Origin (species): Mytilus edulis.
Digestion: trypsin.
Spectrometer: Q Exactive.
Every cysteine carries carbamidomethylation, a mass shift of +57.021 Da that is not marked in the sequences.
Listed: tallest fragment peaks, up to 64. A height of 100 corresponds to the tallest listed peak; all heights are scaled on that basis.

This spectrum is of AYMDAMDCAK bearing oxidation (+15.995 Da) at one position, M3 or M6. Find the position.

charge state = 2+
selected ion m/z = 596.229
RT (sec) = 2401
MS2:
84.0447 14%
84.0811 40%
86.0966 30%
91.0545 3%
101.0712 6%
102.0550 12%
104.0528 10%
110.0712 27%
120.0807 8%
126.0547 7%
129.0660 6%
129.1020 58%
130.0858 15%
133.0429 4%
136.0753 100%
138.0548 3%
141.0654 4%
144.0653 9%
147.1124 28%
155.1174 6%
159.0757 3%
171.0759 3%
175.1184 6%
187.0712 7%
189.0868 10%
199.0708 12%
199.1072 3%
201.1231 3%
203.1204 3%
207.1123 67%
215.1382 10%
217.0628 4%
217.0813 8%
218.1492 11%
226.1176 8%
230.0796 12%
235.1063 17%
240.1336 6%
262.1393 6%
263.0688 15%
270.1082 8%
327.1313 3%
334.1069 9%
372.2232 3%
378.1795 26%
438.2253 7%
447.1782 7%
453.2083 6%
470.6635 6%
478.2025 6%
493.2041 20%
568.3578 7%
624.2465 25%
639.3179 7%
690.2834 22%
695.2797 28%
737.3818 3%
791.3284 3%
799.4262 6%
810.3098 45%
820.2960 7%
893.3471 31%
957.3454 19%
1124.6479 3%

Site assignment: M3 (AYM[+15.9949]DAMDCAK). Placement on M3 fits y5 at 624.2465, y6 at 695.2797 and y7 at 810.3098; placement on M6 does not.

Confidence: 99%
Peak labels: 84.0811 = imm. K-NH3 | 104.0528 = imm. M | 129.1020 = y1-H2O | 130.0858 = y1-NH3 | 133.0429 = imm. C(cam) | 136.0753 = imm. Y | 147.1124 = y1 | 159.0757 = internal DA-CO | 187.0712 = internal DA | 201.1231 = y2-NH3 | 207.1123 = a2 | 218.1492 = y2 | 235.1063 = b2 | 263.0688 = internal M[+15.9949]D | 334.1069 = internal M[+15.9949]DA | 378.1795 = y3 | 470.6635 = y8-NH3++ | 493.2041 = y4 | 624.2465 = y5 | 695.2797 = y6 | 810.3098 = y7 | 893.3471 = y8-CH4SO | 957.3454 = y8